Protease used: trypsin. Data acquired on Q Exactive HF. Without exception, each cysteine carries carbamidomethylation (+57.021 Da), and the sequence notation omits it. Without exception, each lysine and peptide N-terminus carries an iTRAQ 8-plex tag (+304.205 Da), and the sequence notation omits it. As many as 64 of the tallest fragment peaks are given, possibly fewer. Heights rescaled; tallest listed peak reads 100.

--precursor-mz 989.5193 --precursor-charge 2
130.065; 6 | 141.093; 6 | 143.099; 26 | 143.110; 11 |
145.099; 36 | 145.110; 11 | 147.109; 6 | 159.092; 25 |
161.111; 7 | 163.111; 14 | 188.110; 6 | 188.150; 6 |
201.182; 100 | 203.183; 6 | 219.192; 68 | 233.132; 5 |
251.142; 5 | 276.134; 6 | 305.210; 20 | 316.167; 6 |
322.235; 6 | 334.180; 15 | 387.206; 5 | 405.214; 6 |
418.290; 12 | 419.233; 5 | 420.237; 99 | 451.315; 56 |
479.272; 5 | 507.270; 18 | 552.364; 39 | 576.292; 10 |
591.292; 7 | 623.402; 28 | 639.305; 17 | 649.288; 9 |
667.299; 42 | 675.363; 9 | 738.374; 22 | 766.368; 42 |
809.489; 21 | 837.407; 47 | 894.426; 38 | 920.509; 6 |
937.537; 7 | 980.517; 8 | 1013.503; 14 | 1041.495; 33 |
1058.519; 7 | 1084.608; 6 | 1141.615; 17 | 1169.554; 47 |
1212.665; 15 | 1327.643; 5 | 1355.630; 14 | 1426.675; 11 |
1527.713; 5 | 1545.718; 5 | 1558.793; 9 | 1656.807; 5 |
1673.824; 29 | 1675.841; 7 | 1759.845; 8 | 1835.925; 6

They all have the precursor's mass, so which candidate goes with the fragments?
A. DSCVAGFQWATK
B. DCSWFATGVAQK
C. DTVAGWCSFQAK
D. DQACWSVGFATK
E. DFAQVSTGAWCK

A - DSCVAGFQWATK.

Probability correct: 99%
Annotation:
- y1, 451.315
- y2, 552.364
- y3, 623.402
- y5, 937.537
- y6, 1084.608
- y8, 1212.665
- y11, 1558.793
- b1, 420.237
- b2, 507.270
- b3, 667.299
- b4, 766.368
- b5, 837.407
- b6, 894.426
- b7, 1041.495
- b8, 1169.554
- b9, 1355.630
- b10, 1426.675
- b11, 1527.713
- y5-NH3, 920.509
- b3-H2O, 649.288
- a2, 479.272
- a3, 639.305
- a4, 738.374
- a7, 1013.503
- a9, 1327.643
- parent-H2O 2+, 980.517
- int FQ, 276.134
- Imm-W, 159.092
- whole tag, 305.210